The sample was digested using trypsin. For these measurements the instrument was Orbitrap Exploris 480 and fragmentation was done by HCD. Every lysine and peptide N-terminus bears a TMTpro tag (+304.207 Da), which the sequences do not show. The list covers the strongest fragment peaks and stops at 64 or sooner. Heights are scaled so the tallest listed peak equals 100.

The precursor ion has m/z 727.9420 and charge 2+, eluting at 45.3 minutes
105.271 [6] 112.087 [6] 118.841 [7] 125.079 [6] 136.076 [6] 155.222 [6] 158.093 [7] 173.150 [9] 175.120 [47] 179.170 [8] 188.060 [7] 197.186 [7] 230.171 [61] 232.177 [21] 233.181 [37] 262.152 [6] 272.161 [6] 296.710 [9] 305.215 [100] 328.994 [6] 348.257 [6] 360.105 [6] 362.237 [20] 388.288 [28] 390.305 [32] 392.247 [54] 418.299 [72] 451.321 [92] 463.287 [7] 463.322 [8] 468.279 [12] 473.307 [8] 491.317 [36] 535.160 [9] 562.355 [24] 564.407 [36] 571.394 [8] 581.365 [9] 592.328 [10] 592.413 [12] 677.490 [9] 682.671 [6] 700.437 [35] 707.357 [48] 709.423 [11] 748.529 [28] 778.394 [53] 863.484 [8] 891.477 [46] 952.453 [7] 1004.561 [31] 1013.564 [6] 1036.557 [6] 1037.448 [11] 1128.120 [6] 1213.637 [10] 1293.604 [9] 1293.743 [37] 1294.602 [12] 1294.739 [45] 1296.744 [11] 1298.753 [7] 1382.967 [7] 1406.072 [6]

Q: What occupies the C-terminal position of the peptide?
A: Lysine, K.

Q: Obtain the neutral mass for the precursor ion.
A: It is 1453.869 Da, since (m/z − 1.00728) × 2 gives that value.

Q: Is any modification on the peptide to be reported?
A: Modifications to report: none.

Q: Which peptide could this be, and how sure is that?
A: GTEDALLK 99%

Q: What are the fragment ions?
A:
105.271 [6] [?] 112.087 [6] [?] 118.841 [7] [?] 125.079 [6] [?] 136.076 [6] [?] 155.222 [6] [?] 158.093 [7] [?] 173.150 [9] [?] 175.120 [47] [?] 179.170 [8] [?] 188.060 [7] [?] 197.186 [7] [?] 230.171 [61] [?] 232.177 [21] [?] 233.181 [37] [?] 262.152 [6] [?] 272.161 [6] [?] 296.710 [9] [?] 305.215 [100] [tag ion] 328.994 [6] [?] 348.257 [6] [?] 360.105 [6] [?] 362.237 [20] [b1] 388.288 [28] [?] 390.305 [32] [?] 392.247 [54] [?] 418.299 [72] [?] 451.321 [92] [y1] 463.287 [7] [b2] 463.322 [8] [?] 468.279 [12] [?] 473.307 [8] [?] 491.317 [36] [?] 535.160 [9] [?] 562.355 [24] [?] 564.407 [36] [y2] 571.394 [8] [?] 581.365 [9] [?] 592.328 [10] [b3] 592.413 [12] [?] 677.490 [9] [y3] 682.671 [6] [?] 700.437 [35] [?] 707.357 [48] [b4] 709.423 [11] [?] 748.529 [28] [y4] 778.394 [53] [b5] 863.484 [8] [a6] 891.477 [46] [b6] 952.453 [7] [?] 1004.561 [31] [b7] 1013.564 [6] [?] 1036.557 [6] [?] 1037.448 [11] [?] 1128.120 [6] [?] 1213.637 [10] [?] 1293.604 [9] [?] 1293.743 [37] [?] 1294.602 [12] [?] 1294.739 [45] [?] 1296.744 [11] [?] 1298.753 [7] [?] 1382.967 [7] [?] 1406.072 [6] [?]